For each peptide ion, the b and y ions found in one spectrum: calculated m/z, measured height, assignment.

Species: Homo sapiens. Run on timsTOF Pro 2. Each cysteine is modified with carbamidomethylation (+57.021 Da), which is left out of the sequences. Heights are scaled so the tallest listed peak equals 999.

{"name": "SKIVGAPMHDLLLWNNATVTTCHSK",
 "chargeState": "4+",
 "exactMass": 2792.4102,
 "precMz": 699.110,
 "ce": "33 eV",
 "peaks": [[216.134, 251, "b2"], [234.145, 999, "y2"], [329.218, 461, "b3"], [367.169, 370, "y6^2"], [371.204, 321, "y3"], [428.287, 140, "b4"], [502.745, 335, "y9^2"], [518.766, 398, "b10^2"], [531.234, 182, "y4"], [556.345, 84, "b6"], [559.767, 98, "y10^2"], [575.308, 300, "b11^2"], [616.788, 168, "y11^2"], [631.850, 524, "b12^2"], [632.282, 475, "y5"], [688.392, 936, "b13^2"], [733.330, 747, "y6"], [781.432, 587, "b14^2"], [784.439, 77, "b8"], [832.398, 265, "y7"], [838.453, 98, "b15^2"], [895.475, 356, "b16^2"], [933.446, 866, "y8"], [1004.483, 140, "y9"], [1119.543, 363, "y19^2"], [1232.569, 245, "y11"], [1262.693, 335, "b12"], [1375.777, 70, "b13"], [1418.648, 161, "y12"]]}

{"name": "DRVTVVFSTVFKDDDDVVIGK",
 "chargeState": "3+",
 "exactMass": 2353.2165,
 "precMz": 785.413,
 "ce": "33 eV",
 "peaks": [[317.218, 738, "y3"], [335.698, 353, "b6^2"], [371.204, 938, "b3"], [503.272, 184, "b9^2"], [515.355, 922, "y5"], [571.320, 599, "b5"], [625.817, 538, "y11^2"], [630.382, 569, "y6"], [670.388, 492, "b6"], [675.351, 307, "y12^2"], [747.901, 384, "b13^2"], [769.391, 184, "y14^2"], [860.436, 154, "y8"], [862.928, 169, "b15^2"], [904.489, 338, "b8"], [920.442, 200, "b16^2"], [969.976, 353, "b17^2"], [1019.510, 507, "b18^2"], [1076.052, 999, "b19^2"], [1103.558, 907, "y10"], [1104.563, 369, "b20^2"], [1104.605, 522, "b10"], [1250.626, 154, "y11"], [1251.673, 307, "b11"]]}

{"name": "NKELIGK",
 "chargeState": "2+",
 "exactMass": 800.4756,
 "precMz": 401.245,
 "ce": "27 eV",
 "peaks": [[204.134, 999, "y2"], [243.145, 110, "b2"], [317.218, 538, "y3"], [372.188, 560, "b3"], [430.302, 439, "y4"], [485.272, 494, "b4"], [559.345, 318, "y5"], [687.440, 439, "y6"]]}